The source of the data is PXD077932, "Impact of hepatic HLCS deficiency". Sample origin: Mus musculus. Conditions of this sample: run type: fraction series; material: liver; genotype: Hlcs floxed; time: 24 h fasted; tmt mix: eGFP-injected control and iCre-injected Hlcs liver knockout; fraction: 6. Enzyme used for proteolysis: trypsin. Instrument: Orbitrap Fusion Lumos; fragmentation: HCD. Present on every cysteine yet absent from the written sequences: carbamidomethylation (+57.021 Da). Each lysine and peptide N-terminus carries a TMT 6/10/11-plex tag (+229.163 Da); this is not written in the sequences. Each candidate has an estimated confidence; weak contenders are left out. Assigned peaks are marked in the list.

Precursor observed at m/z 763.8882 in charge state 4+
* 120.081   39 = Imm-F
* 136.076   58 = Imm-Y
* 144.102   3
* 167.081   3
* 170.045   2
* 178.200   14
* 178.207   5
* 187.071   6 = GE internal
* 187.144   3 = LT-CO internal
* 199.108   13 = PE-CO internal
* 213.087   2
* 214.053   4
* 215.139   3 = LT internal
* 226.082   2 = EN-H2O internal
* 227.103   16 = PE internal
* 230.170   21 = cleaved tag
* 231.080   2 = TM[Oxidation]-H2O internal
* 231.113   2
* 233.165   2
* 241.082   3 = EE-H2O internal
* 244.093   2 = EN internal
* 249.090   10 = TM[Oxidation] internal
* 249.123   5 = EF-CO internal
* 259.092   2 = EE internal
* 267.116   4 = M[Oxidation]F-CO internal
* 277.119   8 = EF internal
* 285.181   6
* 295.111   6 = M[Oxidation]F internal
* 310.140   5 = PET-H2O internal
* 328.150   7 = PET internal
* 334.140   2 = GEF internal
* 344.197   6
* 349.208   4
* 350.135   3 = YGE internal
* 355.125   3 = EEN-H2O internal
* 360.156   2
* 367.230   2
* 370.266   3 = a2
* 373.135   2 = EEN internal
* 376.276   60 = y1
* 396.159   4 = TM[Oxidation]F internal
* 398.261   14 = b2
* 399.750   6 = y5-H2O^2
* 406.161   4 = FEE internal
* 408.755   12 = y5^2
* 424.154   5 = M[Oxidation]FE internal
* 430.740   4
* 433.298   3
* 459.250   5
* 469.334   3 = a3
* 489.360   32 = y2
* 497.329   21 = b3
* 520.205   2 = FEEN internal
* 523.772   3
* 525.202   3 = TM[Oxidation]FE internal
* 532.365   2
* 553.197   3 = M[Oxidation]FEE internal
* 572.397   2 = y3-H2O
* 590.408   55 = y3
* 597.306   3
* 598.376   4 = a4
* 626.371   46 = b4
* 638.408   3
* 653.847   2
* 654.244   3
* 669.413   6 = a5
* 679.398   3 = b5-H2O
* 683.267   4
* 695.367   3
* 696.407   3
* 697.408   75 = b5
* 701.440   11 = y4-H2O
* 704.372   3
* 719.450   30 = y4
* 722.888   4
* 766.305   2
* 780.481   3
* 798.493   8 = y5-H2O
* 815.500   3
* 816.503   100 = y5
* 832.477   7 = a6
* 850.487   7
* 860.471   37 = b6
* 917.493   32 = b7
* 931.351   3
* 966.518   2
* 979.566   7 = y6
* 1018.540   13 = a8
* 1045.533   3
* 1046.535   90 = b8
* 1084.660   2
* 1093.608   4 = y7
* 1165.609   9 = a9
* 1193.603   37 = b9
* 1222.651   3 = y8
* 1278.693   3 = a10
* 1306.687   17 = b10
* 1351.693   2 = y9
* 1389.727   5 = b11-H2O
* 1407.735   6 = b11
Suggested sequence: PAVEAYGEFLTM[Oxidation]FEENYPETLK (very high, 99%)
Mods: oxidation on M12
Monoisotopic mass: 3051.5193 Da
Precursor error: +1.4 ppm
Intensity explained: 89%
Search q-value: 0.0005
Protein match: SEC14-like protein 2 (Sec14l2, Q99J08)
Protein positions: 166-187
Species: Mus musculus
Precursor neutral mass: 3051.524 Da